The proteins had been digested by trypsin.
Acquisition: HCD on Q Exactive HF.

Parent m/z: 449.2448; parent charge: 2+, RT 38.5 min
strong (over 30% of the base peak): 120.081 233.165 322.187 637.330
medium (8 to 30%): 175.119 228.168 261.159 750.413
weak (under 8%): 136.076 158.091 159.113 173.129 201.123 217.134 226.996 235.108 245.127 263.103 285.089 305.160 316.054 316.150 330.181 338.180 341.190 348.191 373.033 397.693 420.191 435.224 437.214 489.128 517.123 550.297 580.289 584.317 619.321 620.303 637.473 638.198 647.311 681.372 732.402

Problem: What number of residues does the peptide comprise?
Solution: It has 7 residues.

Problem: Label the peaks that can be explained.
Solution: 175.12 -> y1 +R, 322.19 -> y2 +F, 437.21 -> y3 +D, 550.30 -> y4 +L, 637.33 -> y5 +S, 750.41 -> y6 +L, 261.16 -> b2 +FL, 348.19 -> b3 +S, 158.09 -> y1-NH3, 305.16 -> y2-NH3, 420.19 -> y3-NH3, 619.32 -> y5-H2O, 620.30 -> y5-NH3, 732.40 -> y6-H2O, 330.18 -> b3-H2O, 233.17 -> a2, 173.13 -> internal-LS-CO, 201.12 -> internal-LS, 235.11 -> internal-DF-CO, 263.10 -> internal-DF, 316.15 -> internal-SLD, 120.08 -> F immonium

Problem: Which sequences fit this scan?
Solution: FLSLDFR
Match probability: 0.99

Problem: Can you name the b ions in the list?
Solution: b2 and b3.

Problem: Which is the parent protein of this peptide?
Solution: Carboxylic ester hydrolase (LOC100050992, A0A3Q2HQV6), residues 347 to 353.

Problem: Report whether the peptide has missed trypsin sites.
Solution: None were missed.